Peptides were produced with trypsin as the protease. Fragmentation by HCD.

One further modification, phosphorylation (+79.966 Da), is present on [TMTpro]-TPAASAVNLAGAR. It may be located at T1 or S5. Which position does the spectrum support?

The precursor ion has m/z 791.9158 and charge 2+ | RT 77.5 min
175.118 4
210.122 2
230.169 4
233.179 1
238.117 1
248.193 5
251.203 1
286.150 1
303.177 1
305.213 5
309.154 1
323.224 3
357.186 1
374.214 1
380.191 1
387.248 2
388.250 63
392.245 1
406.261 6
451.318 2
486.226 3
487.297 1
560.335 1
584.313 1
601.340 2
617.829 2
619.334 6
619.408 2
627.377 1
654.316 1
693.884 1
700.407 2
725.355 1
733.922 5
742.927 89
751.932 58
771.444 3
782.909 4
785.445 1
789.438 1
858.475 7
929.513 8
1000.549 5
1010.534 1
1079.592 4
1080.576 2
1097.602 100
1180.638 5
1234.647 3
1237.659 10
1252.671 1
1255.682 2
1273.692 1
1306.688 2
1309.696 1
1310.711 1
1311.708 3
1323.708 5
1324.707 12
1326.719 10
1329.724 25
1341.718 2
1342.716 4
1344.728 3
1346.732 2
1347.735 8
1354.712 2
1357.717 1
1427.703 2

Site: T1. Peptide: [TMTpro]-T[Phospho]PAASAVNLAGAR. The ions y9+ at 858.475, y10+ at 929.513 and y12+ at 1097.602 fit T1 and not S5.

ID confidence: secure, 99%
Assigned peaks:
mz,ion
175.118,y1+
286.150,y3-NH3+
303.177,y3+
305.213,cleaved tag
357.186,y4-NH3+
374.214,y4+
486.226,b1+
487.297,y5+
584.313,y6-NH3+
601.340,y6+
627.377,b4-H3PO4+
654.316,b3+
700.407,y7+
725.355,b4+
742.927,p-H3PO4++
771.444,y8+
782.909,p-H2O++
785.445,b6-H3PO4+
858.475,y9+
929.513,y10+
1000.549,y11+
1079.592,y12-H2O+
1080.576,y12-NH3+
1097.602,y12+